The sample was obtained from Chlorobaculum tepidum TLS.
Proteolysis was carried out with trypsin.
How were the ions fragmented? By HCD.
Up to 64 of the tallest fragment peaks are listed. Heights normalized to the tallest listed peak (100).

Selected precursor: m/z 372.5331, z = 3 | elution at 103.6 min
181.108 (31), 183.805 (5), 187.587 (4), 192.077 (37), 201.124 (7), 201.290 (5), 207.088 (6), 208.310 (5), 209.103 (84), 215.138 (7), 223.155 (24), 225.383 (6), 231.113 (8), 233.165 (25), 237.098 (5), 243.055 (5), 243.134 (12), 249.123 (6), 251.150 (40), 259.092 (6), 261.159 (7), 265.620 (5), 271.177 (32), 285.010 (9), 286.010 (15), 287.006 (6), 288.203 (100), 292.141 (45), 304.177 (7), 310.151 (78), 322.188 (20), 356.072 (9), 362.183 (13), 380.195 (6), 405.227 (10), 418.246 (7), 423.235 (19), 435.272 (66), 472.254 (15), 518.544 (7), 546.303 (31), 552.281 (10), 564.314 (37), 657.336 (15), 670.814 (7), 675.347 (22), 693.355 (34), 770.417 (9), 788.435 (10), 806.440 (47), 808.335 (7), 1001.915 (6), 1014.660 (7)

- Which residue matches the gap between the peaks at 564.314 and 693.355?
  The two peaks differ by 129.041; this matches glutamate (E), residue mass 129.043.

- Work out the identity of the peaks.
  288.203 y2+ +LR, 435.272 y3+ +F, 564.314 y4+ +E, 693.355 y5+ +E, 806.440 y6+ +L, 472.254 y7++ +H, 310.151 b3+ +TAH, 423.235 b4+ +L, 552.281 b5+ +E, 271.177 y2-NH3+, 418.246 y3-NH3+, 546.303 y4-H2O+, 675.347 y5-H2O+, 788.435 y6-H2O+, 292.141 b3-H2O+, 405.227 b4-H2O+, 181.108 internal-AH-CO, 209.103 internal-AH, 215.138 internal-LE-CO, 223.155 internal-HL-CO, 233.165 internal-FL-CO, 243.134 internal-LE, 251.150 internal-HL, 259.092 internal-EE, 261.159 internal-FL, 322.188 internal-AHL, 362.183 internal-HLE-H2O, 380.195 internal-HLE

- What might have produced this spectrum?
  * TAHLEEFLR (confidence 99%)